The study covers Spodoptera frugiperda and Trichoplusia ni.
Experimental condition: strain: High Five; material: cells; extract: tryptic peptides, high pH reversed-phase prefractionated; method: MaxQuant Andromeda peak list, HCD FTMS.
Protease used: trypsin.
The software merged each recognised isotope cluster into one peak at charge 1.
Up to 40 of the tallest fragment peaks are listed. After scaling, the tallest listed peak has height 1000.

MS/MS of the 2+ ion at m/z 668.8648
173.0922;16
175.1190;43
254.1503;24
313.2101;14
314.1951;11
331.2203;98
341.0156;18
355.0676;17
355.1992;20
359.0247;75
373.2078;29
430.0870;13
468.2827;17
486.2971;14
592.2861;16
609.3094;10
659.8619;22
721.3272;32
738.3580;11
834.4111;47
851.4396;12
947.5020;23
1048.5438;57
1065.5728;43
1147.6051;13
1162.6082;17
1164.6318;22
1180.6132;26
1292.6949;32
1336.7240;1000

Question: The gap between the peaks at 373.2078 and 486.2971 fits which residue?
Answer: Observed 113.0893, residue mass 113.0841, matched to leucine or isoleucine (L/I).

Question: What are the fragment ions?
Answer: 173.0922 -> b2, 175.1190 -> y1, 254.1503 -> b3-H2O, 313.2101 -> y2-H2O, 314.1951 -> y2-NH3, 331.2203 -> y2, 355.1992 -> b4-H2O, 373.2078 -> b4, 468.2827 -> b5-H2O, 486.2971 -> b5, 592.2861 -> y4-NH3, 609.3094 -> y4, 659.8619 -> p-H2O++, 721.3272 -> y5-NH3, 738.3580 -> y5, 834.4111 -> y6-NH3, 851.4396 -> y6, 947.5020 -> y7-NH3, 1048.5438 -> y8-NH3, 1065.5728 -> y8, 1147.6051 -> y9-NH3, 1162.6082 -> b10, 1164.6318 -> y9, 1336.7240 -> p

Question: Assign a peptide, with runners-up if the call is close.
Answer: ATVTLLEYDRR (very strong)

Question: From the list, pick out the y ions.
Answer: y1, y2, y4, y5, y6, y8 and y9.

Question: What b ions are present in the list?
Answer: b2, b4, b5 and b10.

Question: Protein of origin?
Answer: Protein-lysine N-methyltransferase SFRICE_009493 (LOC118275412, A0A2H1VX90, Spodoptera frugiperda), residues 100 to 110; it is shared, with other genes numbering 1.